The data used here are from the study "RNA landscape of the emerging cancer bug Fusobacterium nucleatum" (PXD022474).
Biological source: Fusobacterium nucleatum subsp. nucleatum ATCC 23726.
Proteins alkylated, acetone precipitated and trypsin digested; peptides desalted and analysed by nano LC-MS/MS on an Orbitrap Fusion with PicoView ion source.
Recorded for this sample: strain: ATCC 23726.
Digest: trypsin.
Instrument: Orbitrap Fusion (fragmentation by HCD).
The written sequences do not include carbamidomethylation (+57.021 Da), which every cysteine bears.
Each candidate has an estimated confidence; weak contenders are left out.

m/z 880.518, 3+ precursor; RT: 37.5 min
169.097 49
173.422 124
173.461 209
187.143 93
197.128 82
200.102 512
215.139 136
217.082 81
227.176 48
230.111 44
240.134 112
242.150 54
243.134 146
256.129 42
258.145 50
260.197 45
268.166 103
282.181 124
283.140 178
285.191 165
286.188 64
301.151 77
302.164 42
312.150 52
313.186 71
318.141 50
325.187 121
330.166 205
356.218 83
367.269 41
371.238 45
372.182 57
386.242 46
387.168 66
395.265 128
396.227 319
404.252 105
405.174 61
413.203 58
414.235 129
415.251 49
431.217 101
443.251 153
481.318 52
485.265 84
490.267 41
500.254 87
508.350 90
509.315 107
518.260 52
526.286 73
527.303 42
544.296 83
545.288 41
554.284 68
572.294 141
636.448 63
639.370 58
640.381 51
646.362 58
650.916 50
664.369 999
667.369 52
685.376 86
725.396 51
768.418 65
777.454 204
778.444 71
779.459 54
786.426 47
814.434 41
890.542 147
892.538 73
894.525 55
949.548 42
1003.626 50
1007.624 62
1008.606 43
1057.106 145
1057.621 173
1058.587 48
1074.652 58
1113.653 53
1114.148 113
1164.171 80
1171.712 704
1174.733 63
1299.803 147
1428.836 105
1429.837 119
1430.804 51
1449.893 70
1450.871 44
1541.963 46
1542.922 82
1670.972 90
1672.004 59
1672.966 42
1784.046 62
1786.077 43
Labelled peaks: 169.097: PA internal, 187.143: LT-CO internal, 197.128: LT-H2O internal, 200.102: b3, 215.139: LT internal, 217.082: SE internal, 227.176: II internal, 240.134: EK-H2O internal, 242.150: GAL internal, 243.134: EI internal, 258.145: EK internal, 260.197: y2, 282.181: PAI internal, 285.191: a4, 313.186: b4, 330.166: ISE internal, 356.218: EII internal, 386.242: y4-H2O, 395.265: PAII internal, 396.227: b5-H2O, 404.252: y4, 405.174: PYGS internal, 414.235: b5, 431.217: TISE internal, 443.251: ISEI internal, 508.350: PAIII internal, 509.315: b6-H2O, 518.260: PYGSI internal, 646.362: y6-H2O, 664.369: y6, 725.396: b8-H2O, 777.454: y7, 890.542: y8, 892.538: y16++, 1003.626: y9, 1057.106: y19++, 1057.621: y10-NH3, 1074.652: y10, 1113.653: y20++, 1114.148: y20++ isotope, 1164.171: y21++, 1171.712: y11, 1299.803: y12, 1428.836: y13, 1429.837: y13 isotope, 1670.972: y15, 1784.046: y16
Likeliest peptide: AGALTISEIIELEKPAIIIPYGSIK [secure, 99%]
PTMs: none; Elemental formula: C123H207N27O36; Monoisotopic mass: 2638.5197 Da; Share of listed intensity explained: 66%; Bond coverage: 16 of 24; From protein: UDP-N-acetylglucosamine--N-acetylmuramyl-(pentapeptide) pyrophosphoryl-undecaprenol N-acetylglucosamine transferase (murG, Q8R5N5); Species: Fusobacterium nucleatum; Residues the ladder does not order: A1-A3, S7-I9, E11-L12, P20-Y21, G22-S23, I24-K25